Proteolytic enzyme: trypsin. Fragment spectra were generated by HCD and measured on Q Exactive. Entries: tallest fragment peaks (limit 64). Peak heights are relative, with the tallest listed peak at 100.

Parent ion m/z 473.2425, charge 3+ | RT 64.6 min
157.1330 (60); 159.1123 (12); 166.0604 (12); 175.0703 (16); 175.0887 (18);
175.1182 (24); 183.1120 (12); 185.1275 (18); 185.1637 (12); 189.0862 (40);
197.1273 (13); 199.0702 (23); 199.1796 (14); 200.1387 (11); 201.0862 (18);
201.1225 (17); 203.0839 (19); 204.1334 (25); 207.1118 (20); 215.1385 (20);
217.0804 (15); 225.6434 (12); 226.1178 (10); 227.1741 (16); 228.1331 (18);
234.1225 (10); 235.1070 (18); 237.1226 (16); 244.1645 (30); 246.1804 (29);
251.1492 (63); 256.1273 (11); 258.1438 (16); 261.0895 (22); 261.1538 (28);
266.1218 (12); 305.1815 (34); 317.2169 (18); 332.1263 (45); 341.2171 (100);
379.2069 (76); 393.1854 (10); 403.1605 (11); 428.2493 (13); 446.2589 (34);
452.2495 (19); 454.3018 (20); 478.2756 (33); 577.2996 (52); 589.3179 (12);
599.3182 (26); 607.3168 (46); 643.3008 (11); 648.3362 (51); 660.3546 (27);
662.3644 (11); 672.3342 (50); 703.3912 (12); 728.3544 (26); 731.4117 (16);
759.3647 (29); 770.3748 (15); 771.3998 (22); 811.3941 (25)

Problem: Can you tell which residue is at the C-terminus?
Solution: The residue is lysine (K).

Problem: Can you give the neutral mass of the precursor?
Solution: 1416.706 Da, from (m/z − 1.00728) × 3.

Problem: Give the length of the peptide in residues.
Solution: The peptide is 12 residues long.

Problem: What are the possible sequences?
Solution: IHQVEYAMEAVK (high, 98%)

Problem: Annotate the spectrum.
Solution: b3+ (379.2069) | b2+ (251.1492) | y5+ (577.2996) | y6+ (648.3362) | b5+ (607.3168) | internal AME (332.1263) | y4+ (446.2589) | b4+ (478.2756) | y2+ (246.1804) | y7+ (811.3941) | y3+ (317.2169) | b6+ (770.3748) | y4-H2O+ (428.2493) | y3++ (159.1123) | internal AMEA (403.1605)

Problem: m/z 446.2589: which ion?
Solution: Peak m/z 446.2589 -> y4+: the last 4 residues (EAVK), charge 1+.

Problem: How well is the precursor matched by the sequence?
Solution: With a calculated m/z of 473.2430, the error comes to -1.0 ppm.